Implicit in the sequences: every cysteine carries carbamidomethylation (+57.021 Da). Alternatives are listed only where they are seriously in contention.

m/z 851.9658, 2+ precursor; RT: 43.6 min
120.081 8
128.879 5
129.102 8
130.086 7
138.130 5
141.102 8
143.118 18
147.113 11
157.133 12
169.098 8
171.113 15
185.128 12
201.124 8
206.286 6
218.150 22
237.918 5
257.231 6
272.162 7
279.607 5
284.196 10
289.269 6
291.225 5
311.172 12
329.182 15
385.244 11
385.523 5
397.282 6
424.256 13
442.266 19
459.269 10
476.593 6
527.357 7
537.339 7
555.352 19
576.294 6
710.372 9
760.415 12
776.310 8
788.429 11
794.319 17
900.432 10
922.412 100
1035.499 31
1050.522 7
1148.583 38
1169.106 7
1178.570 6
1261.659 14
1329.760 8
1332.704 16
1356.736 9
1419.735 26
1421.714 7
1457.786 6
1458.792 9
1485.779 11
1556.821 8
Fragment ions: 129.102 y1-18, 130.086 y1-17, 143.118 a2, 147.113 y1, 157.133 int(AL-28), 171.113 b2, 185.128 int(AL), 201.124 y2-17, 218.150 y2, 272.162 int(ISA), 284.196 b3, 329.182 y3-18, 385.244 int(IISA), 424.256 b5-18, 442.266 b5, 527.357 a6, 537.339 b6-18, 555.352 b6, 710.372 y13^2, 922.412 y8, 1035.499 y9, 1148.583 y10, 1261.659 y11, 1332.704 y12, 1356.736 b13, 1419.735 y13, 1457.786 a14, 1458.792 a14 13C, 1485.779 b14, 1556.821 b15
Putative IDs: {"GIISALLLPPETEEAK, carrying a sodium ion in place of a proton (+21.982 Da) at an undetermined site": 0.90}
Measured neutral mass: 1701.917 Da

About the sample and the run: Peptides were produced with trypsin as the protease. Instrument | Q Exactive.